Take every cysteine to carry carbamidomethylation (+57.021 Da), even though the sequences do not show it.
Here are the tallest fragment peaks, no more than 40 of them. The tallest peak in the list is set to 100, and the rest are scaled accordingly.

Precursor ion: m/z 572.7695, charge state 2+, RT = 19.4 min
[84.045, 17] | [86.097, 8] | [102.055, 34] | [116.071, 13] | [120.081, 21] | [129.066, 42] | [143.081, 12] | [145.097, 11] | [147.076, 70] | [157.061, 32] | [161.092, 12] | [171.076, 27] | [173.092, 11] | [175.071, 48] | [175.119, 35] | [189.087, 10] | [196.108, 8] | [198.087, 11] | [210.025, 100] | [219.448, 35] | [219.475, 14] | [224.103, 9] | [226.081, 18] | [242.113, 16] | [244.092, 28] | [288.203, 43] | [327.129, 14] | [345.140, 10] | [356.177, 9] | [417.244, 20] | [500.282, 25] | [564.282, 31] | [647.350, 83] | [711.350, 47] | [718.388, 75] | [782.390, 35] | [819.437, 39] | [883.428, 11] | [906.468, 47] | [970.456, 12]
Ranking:
* SSSATYMELR: likely
* SSSTAYMELR: unlikely
These differ by one swap of neighbours.
Neutral mass: 1143.524 Da
What each peak is, assuming the first:
[84.045, 17] imm(E-H2O) | [86.097, 8] imm(L/I) | [102.055, 34] imm(E) | [116.071, 13] ? | [120.081, 21] ? | [129.066, 42] ? | [143.081, 12] ? | [145.097, 11] ? | [147.076, 70] a2 | [157.061, 32] b2-H2O | [161.092, 12] ? | [171.076, 27] ? | [173.092, 11] ? | [175.071, 48] b2 | [175.119, 35] y1 | [189.087, 10] ? | [196.108, 8] ? | [198.087, 11] ? | [210.025, 100] ? | [219.448, 35] ? | [219.475, 14] ? | [224.103, 9] ? | [226.081, 18] ? | [242.113, 16] ? | [244.092, 28] b3-H2O | [288.203, 43] y2 | [327.129, 14] ? | [345.140, 10] ? | [356.177, 9] y5^2 | [417.244, 20] y3 | [500.282, 25] ? | [564.282, 31] ? | [647.350, 83] ? | [711.350, 47] y5 | [718.388, 75] ? | [782.390, 35] ? | [819.437, 39] ? | [883.428, 11] y7 | [906.468, 47] ? | [970.456, 12] y8

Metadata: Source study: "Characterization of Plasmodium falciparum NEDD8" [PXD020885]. Organism of origin: Saccharomyces cerevisiae. Conditions of this sample: strain: BY4741; material: anti-HA immunoprecipitate of cell lysate; genotype: wild type; treatment: anti-HA immunoprecipitation; medium: YPD; extract: in-gel tryptic digest. The protease here was trypsin. Setup: Q Exactive HF, HCD.